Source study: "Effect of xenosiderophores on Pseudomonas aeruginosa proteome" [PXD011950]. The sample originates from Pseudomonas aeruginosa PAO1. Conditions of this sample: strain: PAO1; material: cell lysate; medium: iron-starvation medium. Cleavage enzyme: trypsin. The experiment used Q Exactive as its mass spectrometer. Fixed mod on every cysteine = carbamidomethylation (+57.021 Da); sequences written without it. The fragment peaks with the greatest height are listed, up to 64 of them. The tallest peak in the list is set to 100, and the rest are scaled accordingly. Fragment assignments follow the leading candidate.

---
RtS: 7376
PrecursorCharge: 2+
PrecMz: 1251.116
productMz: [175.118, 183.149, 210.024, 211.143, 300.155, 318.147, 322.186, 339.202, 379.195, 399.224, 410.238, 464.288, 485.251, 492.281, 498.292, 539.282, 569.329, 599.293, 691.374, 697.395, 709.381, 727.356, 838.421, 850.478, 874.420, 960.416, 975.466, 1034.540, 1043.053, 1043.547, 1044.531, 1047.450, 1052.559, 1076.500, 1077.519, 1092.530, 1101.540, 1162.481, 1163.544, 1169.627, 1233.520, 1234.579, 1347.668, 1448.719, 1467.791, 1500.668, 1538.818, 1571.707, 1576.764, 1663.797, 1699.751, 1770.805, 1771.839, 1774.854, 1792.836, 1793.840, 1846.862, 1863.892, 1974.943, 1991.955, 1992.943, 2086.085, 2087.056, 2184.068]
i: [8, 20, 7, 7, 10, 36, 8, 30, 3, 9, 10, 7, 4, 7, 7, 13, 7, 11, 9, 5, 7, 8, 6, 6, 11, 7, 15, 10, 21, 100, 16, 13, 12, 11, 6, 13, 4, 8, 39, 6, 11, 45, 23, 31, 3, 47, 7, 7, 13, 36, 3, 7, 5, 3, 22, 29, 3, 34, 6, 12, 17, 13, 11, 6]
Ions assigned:
175.12: y1
183.15: int(LP-CO)
211.14: int(LP)
300.16: b3
322.19: y2
339.20: int(PIQ)
379.20: b4-H2O
410.24: int(PIQA)
485.25: y3
492.28: b5-H2O
539.28: int(PIQAE)
599.29: y4
691.37: b7-H2O
709.38: b7
727.36: y5
838.42: b8
874.42: y6
975.47: y7
1076.50: y8
1092.53: y19-H2O^2
1101.54: y19^2
1163.54: y9
1234.58: y10
1347.67: y11
1448.72: y12
1576.76: y13
1663.80: y14
1774.85: b17
1792.84: y15
1793.84: y15 iso1
1846.86: y16-NH3
1863.89: y16
1974.94: y17-NH3
1991.96: y17
1992.94: y17 iso1
2184.07: y19-H2O
Matches:
1. EGLPIQAESQTLASTTFQNYFR	high
Modifications: none; Theoretical neutral mass: 2500.2234 Da; Matched intensity: 57%; Backbone bonds with an ion: 18 of 21; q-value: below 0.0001; From protein: Protein translocase subunit SecA (secA, Q9LCT3); Position in protein: 361-382; Residues the ladder does not order: E1-L3, P4-I5